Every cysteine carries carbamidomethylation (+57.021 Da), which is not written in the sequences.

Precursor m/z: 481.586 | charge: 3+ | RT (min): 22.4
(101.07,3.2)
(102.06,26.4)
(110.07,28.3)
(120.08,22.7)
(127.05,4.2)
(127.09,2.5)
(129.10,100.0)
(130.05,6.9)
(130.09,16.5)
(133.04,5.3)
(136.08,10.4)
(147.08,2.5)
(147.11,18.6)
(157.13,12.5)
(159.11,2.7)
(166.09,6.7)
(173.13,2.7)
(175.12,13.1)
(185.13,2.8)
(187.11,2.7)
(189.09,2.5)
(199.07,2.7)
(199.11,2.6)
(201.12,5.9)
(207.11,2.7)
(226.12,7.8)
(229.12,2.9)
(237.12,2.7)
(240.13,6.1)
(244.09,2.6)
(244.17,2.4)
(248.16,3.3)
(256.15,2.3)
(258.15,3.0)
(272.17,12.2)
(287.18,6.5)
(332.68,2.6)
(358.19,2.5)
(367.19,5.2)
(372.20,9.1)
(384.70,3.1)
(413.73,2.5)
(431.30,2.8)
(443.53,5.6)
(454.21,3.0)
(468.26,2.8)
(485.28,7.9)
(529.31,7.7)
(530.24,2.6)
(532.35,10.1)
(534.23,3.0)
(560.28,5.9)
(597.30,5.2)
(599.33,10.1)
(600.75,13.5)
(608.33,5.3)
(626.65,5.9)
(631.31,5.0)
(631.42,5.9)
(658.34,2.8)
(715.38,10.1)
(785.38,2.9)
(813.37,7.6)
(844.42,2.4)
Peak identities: {"175.12": "y1", "272.17": "y2", "529.31": "y4", "658.34": "y5", "715.38": "y6", "358.19": "y6^2+", "844.42": "y7", "372.20": "b3", "485.28": "b4", "599.33": "b5", "785.38": "b7", "256.15": "y4-18^2+", "468.26": "b4-17", "102.06": "Imm-E"}
Proposed peptide: (+43.01)-RTAINEGEEKPR (very likely)
Formula: C58H99N21O22
Calculated monoisotopic mass: 1441.7274 Da
Share of listed intensity explained: 22%
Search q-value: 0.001
Neutral mass: 1441.736 Da

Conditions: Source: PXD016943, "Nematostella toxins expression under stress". Taxonomy: Nematostella vectensis. Experimental condition: material: whole polyps (3 females pooled); strain: North Carolina population; treatment: control (20 °C, normal conditions). Protein digestion was performed with trypsin. These are HCD spectra acquired on Q Exactive.